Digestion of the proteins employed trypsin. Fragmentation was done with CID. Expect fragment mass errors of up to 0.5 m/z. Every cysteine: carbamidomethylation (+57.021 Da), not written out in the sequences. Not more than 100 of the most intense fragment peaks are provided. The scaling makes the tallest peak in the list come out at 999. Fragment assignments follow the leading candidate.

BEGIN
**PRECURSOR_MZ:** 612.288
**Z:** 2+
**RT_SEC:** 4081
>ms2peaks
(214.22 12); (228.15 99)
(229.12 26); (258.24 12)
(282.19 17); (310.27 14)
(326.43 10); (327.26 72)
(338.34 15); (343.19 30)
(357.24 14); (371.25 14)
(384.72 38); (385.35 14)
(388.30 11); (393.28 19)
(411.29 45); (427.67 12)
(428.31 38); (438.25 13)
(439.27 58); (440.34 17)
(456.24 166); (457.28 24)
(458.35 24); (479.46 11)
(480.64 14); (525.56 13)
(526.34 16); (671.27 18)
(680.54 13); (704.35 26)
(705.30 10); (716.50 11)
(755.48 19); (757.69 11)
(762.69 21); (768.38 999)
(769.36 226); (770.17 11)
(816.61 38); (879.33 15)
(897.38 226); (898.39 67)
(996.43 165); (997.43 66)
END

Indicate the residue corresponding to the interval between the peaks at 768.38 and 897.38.
That is a gap of 129.00, so it matches glutamate (E) (residue mass 129.04).

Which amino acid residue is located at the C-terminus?
R, that is, arginine.

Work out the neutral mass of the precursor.
1222.561 Da; that is (m/z − 1.00728) times 2.

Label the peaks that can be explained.
768.38,y6
769.36,y6 isotope
897.38,y7
456.24,b4
996.43,y8
228.15,b2
327.26,b3
898.39,y7 isotope
997.43,y8 isotope
439.27,b4-NH3
384.72,y6++
428.31,a4
457.28,b4 isotope
440.34,b4-NH3 isotope

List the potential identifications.
INVEPDYM[+15.9949]AR (confidence 99%)